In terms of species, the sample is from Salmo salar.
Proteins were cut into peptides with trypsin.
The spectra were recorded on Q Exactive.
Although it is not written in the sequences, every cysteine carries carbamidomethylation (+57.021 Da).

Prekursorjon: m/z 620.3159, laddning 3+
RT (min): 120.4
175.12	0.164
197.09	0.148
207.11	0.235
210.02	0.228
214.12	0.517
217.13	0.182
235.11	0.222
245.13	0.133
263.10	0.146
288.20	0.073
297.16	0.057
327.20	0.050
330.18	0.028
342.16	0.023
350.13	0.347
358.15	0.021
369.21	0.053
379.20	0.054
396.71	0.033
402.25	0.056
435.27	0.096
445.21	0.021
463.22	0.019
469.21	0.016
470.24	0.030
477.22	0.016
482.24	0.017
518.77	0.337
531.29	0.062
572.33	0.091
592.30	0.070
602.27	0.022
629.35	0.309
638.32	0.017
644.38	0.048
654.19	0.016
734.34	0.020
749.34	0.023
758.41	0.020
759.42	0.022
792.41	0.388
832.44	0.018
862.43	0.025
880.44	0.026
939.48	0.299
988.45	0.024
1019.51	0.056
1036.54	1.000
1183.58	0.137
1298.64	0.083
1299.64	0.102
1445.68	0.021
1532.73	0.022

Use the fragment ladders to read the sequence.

The precursor is at m/z 620.3159, its charge is 3+, and its neutral mass is 1857.926 Da.

The y series goes from the C-terminus, and its starting value is water plus a proton (19.018):
y1 175.12: +156.10 = R
y2 288.20: +113.08 = L/I
y3 435.27: +147.07 = F
y4 572.33: +137.06 = H
y5 629.35: +57.02 = G
y6 792.41: +163.06 = Y
y7 939.48: +147.07 = F
y8 1036.54: +97.06 = P
y10 1298.64: +262.10 = a gap consistent with D + F, or M + M
y12 1532.73: +234.09 = a gap consistent with A + Y, or F + S
The last y ion falls 326.20 short of MH+, which corresponds to a gap, not read here

Take a proton (1.007) as the start and read the b series from the N-terminus:
b2 214.12: +213.11 = a gap consistent with G + R, or N + V
b3 327.20: +113.08 = L/I

Combined: [213.11 Da]L[234.09 Da][262.10 Da]PFYGHFLR. These steps give only the mass of each gap. Read L as L or I.

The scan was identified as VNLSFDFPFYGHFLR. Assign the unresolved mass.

213.11 Da is VN, whose residues add up to 213.111.
234.09 Da is SF, whose residues add up to 234.100.
262.10 Da is DF, whose residues add up to 262.095.
The peptide's calculated mass is 1857.920 Da.

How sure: high, 99%
Peak annotations: 1036.54 y8 | 214.12 b2 | 792.41 y6 | 350.13 int(SFD) | 518.77 y8^2+ | 629.35 y5 | 939.48 y7 | 207.11 int(SF-CO) | 235.11 int(SF) | 217.13 int(FP-CO) | 175.12 y1 | 197.09 b2-NH3 | 263.10 int(FD) | 245.13 int(FP) | 1299.64 y10 isotope | 435.27 y3 | 572.33 y4 | 1298.64 y10 | 288.20 y2 | 592.30 y9^2+ | 1019.51 y8-NH3 | 327.20 b3 | 396.71 y6^2+ | 470.24 y7^2+ | 749.34 int(PFYGHF) | 342.16 int(GHF) | 1532.73 y12 | 602.27 int(PFYGH) | 358.15 int(YGH) | 463.22 int(LSFD)